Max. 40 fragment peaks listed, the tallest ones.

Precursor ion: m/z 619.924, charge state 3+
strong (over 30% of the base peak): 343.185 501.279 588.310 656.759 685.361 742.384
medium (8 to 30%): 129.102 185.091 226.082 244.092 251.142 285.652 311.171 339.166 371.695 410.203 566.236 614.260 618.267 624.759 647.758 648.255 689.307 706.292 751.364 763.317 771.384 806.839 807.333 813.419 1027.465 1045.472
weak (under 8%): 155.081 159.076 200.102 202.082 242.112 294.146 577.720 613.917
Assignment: SGTSNVGTSGDHDDSFM[+15.9949]K, probability 0.90
Modifications: oxidation on M17
Explained intensity: 24%
Cleavages seen: 6 of 17
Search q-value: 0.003
Precursor neutral mass: 1856.750 Da
Specificity: one end was not made by the enzyme
Order not fixed by the main ion series: S1-T3, G7-T8, S9-F16, M17-K18
Peaks accounted for: 129.102 -> y1-H2O | 294.146 -> y2 | 577.720 -> y10²⁺ | 613.917 -> precursor-H2O³⁺ | 614.260 -> precursor-NH3³⁺ | 624.759 -> y12-CH4SO²⁺ | 647.758 -> y12-H2O²⁺ | 648.255 -> y12-NH3²⁺ | 656.759 -> y12²⁺ | 706.292 -> y13²⁺ | 763.317 -> y14²⁺ | 806.839 -> y15²⁺ | 807.333 -> y15²⁺ 13C

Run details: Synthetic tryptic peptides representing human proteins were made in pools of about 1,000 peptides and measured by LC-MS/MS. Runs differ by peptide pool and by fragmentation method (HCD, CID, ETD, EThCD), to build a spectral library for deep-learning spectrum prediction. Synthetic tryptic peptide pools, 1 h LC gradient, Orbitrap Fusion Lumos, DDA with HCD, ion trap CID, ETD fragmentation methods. The sample: run type: standard; material: synthetic tryptic peptide pool. Frag. method: HCD. Sample: chemically synthesised peptides.